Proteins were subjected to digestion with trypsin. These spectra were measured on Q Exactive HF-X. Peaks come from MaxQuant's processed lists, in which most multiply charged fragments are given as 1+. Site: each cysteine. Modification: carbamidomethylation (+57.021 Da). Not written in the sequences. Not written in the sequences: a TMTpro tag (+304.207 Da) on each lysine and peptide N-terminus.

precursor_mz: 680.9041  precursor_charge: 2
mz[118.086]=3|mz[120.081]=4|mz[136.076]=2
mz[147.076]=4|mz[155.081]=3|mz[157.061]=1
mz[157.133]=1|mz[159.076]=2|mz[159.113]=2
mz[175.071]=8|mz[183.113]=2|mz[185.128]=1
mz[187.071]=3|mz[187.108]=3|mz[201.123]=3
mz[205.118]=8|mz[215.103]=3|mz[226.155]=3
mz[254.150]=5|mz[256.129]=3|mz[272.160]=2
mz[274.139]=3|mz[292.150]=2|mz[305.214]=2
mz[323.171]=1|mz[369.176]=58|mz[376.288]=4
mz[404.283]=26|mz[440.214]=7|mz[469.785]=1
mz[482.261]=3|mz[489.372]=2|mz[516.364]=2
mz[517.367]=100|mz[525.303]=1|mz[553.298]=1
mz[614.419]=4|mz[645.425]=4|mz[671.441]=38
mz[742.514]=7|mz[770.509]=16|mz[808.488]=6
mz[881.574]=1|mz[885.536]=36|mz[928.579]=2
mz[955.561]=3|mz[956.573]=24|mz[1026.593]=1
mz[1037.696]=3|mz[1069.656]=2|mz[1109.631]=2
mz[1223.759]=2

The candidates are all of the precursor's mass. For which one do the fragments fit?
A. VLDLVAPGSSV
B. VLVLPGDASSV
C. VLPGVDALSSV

C, i.e. VLPGVDALSSV.

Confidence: 0.99
Fragment matches: 118.086 is y1; 147.076 is internal SS-CO; 155.081 is internal PG; 157.061 is internal SS-H2O; 157.133 is internal AL-CO; 159.076 is internal DA-CO; 175.071 is internal SS; 183.113 is internal LS-H2O; 185.128 is internal AL; 187.071 is internal DA; 187.108 is y2-H2O; 201.123 is internal LS; 205.118 is y2; 215.103 is internal VD; 254.150 is internal PGV; 272.160 is internal ALS; 274.139 is y3-H2O; 292.150 is y3; 305.214 is whole tag; 369.176 is internal PGVD; 376.288 is a1; 404.283 is b1; 440.214 is internal PGVDA; 489.372 is a2; 517.367 is b2; 553.298 is internal PGVDAL; 614.419 is b3; 671.441 is b4; 742.514 is a5; 770.509 is b5; 885.536 is b6; 928.579 is a7; 956.573 is b7; 1069.656 is b8